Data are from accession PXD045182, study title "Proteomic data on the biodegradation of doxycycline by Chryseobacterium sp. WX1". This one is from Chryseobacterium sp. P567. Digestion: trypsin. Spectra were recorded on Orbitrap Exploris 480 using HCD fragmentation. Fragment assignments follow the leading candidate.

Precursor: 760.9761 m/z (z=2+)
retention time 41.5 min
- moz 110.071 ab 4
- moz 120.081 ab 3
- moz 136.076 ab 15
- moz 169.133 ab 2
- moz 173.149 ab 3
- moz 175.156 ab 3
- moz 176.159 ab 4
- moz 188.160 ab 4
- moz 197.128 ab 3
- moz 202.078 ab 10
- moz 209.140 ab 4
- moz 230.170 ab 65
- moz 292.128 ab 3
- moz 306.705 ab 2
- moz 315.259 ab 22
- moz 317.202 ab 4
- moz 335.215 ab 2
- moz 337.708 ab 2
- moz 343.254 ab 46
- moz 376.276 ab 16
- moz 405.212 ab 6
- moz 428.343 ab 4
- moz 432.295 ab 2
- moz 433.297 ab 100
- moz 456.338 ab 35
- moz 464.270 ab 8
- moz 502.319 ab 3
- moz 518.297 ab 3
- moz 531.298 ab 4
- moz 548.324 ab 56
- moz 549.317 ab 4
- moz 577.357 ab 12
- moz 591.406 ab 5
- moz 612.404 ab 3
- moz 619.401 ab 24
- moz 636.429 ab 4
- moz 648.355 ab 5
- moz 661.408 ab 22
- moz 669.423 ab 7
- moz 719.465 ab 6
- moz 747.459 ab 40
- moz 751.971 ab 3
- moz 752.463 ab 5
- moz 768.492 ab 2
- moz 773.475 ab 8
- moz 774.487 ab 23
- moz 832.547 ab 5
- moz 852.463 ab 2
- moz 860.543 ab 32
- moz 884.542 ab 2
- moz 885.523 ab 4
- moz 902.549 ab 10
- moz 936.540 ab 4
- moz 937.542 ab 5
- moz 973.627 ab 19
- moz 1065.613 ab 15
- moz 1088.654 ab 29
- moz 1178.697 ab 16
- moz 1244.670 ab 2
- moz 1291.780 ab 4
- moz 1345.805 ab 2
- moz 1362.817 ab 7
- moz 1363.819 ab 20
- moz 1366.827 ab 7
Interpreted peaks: {"376.276": "y1", "433.297": "y2", "548.324": "y3", "661.408": "y4", "774.487": "y5", "1065.613": "y8", "1178.697": "y9", "343.254": "b1", "456.338": "b2", "747.459": "b5", "860.543": "b6", "973.627": "b7", "1088.654": "b8", "531.298": "y3-NH3", "315.259": "a1", "428.343": "a2", "719.465": "a5", "832.547": "a6", "751.971": "prec-H2O++", "752.463": "prec-NH3++", "292.128": "int. GSF", "405.212": "int. IGSF", "120.081": "imm. F", "230.170": "intact tag"}
Suggested sequence: [TMT6plex]-LIGSFLIDGK[TMT6plex] (65%); alternatively [TMT6plex]-LGISFLIDGK[TMT6plex] (10%)
The peaks leave doubt about the order of one residue pair.